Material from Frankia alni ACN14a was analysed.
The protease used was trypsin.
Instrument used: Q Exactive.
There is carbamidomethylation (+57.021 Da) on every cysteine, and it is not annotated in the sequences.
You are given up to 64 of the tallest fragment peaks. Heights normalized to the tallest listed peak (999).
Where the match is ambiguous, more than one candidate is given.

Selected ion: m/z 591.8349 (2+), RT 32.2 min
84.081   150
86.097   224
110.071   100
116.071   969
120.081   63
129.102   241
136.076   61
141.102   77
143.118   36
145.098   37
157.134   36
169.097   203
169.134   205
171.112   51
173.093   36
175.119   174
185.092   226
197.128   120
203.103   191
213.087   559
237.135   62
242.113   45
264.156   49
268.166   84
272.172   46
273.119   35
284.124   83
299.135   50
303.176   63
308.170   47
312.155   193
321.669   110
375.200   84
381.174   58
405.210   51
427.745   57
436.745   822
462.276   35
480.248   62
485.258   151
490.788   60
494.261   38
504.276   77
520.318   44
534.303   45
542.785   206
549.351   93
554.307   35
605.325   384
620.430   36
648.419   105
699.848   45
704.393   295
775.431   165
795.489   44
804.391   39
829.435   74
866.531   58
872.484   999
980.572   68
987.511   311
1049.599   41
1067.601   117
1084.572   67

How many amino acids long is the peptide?
Number of residues: 12.

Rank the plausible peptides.
1) KLAVHVFAGGSP (confidence 99%)

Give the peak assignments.
84.08 Imm-K-NH3, 86.10 Imm-L/I, 110.07 Imm-H, 116.07 y1, 120.08 Imm-F, 185.09 y2-H2O, 203.10 y2, 242.11 y3-H2O, 273.12 int AGGS, 299.14 y4-H2O, 308.17 int AVH, 375.20 int VFAG, 462.28 b9++, 490.79 b10++, 534.30 b11++, 549.35 b5, 648.42 b6, 795.49 b7, 866.53 b8, 980.57 b10, 1049.60 b11-H2O, 1067.60 b11
Probable co-eluting peptide: VPDPAVTVTER, 2+, precursor 592.32. Ions: 175.12 y1, 197.13 b2, 312.16 b3, 405.21 y3, 480.25 b5, 504.28 y4, 605.33 y5, 704.39 y6, 775.43 y7, 872.48 y8, 987.51 y9